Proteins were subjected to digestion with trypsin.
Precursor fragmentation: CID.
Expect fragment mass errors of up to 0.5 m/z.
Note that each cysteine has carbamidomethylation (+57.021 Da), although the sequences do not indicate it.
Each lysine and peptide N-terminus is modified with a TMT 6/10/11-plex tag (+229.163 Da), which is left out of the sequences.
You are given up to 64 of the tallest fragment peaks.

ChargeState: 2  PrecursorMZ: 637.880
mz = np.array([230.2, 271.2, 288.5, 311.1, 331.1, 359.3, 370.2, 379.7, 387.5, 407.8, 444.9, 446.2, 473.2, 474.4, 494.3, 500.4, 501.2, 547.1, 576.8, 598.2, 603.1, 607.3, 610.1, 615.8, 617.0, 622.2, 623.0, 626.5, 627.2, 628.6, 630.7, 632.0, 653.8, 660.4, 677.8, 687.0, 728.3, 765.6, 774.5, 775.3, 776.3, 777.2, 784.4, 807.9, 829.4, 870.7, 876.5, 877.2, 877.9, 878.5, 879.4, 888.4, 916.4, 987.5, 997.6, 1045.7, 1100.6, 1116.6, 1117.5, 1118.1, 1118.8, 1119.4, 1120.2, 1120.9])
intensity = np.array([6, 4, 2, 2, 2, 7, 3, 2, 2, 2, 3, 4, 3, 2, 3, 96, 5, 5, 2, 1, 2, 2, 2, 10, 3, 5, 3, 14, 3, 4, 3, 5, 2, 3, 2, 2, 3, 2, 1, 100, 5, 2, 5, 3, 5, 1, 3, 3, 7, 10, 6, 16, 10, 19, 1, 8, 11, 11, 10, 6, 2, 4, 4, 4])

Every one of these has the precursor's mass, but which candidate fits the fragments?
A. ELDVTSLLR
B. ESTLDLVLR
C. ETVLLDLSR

It's B: ESTLDLVLR.

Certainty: high
Marked peaks:
mz,ion
500.4,y4
728.3,y6
829.4,y7
916.4,y8
359.3,b1
446.2,b2
547.1,b3
660.4,b4
775.3,b5
888.4,b6
987.5,b7
1100.6,b8
271.2,y2-NH3
370.2,y3-NH3
776.3,b5 isotope